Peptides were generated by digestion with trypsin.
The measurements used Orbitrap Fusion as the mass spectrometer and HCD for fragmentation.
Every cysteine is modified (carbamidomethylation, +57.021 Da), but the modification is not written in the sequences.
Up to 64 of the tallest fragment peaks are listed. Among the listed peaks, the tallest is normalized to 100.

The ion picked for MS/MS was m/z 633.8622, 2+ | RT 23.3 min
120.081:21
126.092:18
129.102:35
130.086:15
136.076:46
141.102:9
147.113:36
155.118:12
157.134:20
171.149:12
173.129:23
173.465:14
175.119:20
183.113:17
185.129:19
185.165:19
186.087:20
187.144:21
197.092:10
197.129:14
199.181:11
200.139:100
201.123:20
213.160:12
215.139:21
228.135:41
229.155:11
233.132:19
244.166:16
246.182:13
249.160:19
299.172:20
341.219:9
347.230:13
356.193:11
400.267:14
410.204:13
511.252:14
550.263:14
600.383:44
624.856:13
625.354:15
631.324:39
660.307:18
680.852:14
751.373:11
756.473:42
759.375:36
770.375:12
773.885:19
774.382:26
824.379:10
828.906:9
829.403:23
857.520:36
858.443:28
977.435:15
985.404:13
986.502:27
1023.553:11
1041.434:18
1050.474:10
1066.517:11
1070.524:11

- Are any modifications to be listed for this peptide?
  Yes, the following: cyclisation to pyroglutamate on the N-terminus.

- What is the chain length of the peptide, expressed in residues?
  It has 12 residues.

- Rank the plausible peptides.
  (pyro)-QIGQTGVTVRPK
Match confidence: very high, 99%

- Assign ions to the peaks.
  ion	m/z
y1	147.113
y2	244.166
y3	400.267
y5	600.383
y7	756.473
y8	857.520
b4	410.204
b5	511.252
b10	1023.553
y1-H2O	129.102
y1-NH3	130.086
b6-H2O	550.263
a2	197.129
parent-H2O^2	624.856
parent-NH3^2	625.354
int(IGQ)	299.172

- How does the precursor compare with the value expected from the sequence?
  The error is +0.5 ppm, given a calculated m/z of 633.8619.

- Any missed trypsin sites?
  Zero.